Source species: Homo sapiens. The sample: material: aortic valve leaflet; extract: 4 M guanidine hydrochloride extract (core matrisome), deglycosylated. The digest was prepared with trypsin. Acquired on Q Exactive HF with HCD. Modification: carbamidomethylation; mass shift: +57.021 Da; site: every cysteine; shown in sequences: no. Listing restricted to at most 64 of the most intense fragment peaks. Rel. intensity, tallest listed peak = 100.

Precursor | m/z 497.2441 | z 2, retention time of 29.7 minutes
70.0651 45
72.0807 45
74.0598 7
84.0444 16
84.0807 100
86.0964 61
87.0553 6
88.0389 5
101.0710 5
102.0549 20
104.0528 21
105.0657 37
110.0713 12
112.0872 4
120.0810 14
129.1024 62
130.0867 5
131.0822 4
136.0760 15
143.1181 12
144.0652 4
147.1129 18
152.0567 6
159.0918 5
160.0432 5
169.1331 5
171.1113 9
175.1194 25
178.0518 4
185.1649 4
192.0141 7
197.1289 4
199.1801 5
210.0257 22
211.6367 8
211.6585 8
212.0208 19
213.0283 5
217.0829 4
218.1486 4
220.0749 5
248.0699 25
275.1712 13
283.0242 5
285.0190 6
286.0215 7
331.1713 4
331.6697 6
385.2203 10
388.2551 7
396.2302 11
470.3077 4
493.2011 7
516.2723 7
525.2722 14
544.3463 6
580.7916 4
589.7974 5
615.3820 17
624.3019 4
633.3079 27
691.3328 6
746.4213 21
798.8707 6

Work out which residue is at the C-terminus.
Lysine (K)

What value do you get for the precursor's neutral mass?
992.474 Da; that is (m/z − 1.00728) times 2.

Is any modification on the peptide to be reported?
Nope.

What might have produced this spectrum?
SCMAGVLGAK, 0.99

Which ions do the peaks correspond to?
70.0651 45 none
72.0807 45 imm(V)
74.0598 7 none
84.0444 16 none
84.0807 100 imm(K-NH3)
86.0964 61 imm(L/I)
87.0553 6 none
88.0389 5 none
101.0710 5 none
102.0549 20 none
104.0528 21 imm(M)
105.0657 37 none
110.0713 12 none
112.0872 4 none
120.0810 14 none
129.1024 62 y1-H2O
130.0867 5 y1-NH3
131.0822 4 none
136.0760 15 none
143.1181 12 none
144.0652 4 none
147.1129 18 y1
152.0567 6 none
159.0918 5 none
160.0432 5 none
169.1331 5 none
171.1113 9 none
175.1194 25 none
178.0518 4 none
185.1649 4 none
192.0141 7 none
197.1289 4 none
199.1801 5 none
210.0257 22 none
211.6367 8 none
211.6585 8 none
212.0208 19 none
213.0283 5 none
217.0829 4 none
218.1486 4 y2
220.0749 5 a2
248.0699 25 b2
275.1712 13 y3
283.0242 5 none
285.0190 6 none
286.0215 7 none
331.1713 4 none
331.6697 6 none
385.2203 10 none
388.2551 7 y4
396.2302 11 none
470.3077 4 none
493.2011 7 none
516.2723 7 none
525.2722 14 none
544.3463 6 y6
580.7916 4 none
589.7974 5 none
615.3820 17 y7
624.3019 4 none
633.3079 27 none
691.3328 6 none
746.4213 21 y8
798.8707 6 none

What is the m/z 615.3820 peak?
m/z 615.3820 = y7; the last 7 residues (AGVLGAK), charge 1+.

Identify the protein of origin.
Fibulin-2 (FBLN2, P98095), residues 488 to 497.